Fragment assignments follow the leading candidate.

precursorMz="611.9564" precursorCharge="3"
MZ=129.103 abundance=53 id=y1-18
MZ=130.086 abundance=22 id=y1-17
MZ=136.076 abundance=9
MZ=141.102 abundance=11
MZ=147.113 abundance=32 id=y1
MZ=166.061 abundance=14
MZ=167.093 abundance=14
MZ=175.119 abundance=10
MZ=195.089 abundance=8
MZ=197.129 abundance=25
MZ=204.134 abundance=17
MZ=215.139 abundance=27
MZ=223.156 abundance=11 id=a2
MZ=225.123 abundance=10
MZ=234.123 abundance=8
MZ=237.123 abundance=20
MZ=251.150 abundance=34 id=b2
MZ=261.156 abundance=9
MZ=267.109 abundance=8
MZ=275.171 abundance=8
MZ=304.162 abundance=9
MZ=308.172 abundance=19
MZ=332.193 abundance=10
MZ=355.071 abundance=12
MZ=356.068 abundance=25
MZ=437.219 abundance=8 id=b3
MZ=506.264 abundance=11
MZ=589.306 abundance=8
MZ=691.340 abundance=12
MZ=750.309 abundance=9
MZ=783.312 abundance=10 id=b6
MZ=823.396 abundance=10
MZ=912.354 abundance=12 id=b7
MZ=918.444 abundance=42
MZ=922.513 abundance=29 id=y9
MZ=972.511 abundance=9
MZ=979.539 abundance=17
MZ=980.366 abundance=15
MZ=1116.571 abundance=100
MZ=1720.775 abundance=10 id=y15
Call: IHE[Carbamidomethyl]GC[Carbamidomethyl]EEPATHNALAK
Confidence in the match: long shot, 15%
Competing matches: [Carbamidomethyl]-IHEGC[Carbamidomethyl]EEPATHNALAK (long shot, 10%); IH[Carbamidomethyl]EGC[Carbamidomethyl]EEPATHNALAK (long shot, 5%); IHEGC[Carbamidomethyl]E[Carbamidomethyl]EPATHNALAK (long shot, 5%)
Localization is not certain.
Observed mass: 1832.847 Da

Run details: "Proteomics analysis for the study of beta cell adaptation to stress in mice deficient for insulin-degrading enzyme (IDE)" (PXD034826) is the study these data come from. Source organism: Mus musculus. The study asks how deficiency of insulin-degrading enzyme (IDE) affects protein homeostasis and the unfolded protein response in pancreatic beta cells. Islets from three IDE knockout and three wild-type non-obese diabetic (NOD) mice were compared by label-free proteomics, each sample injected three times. Experimental condition: strain: NOD; material: pancreatic islets. The proteins had been digested by trypsin. The data come from timsTOF. Peaks come from MaxQuant's processed lists, in which most multiply charged fragments are given as 1+.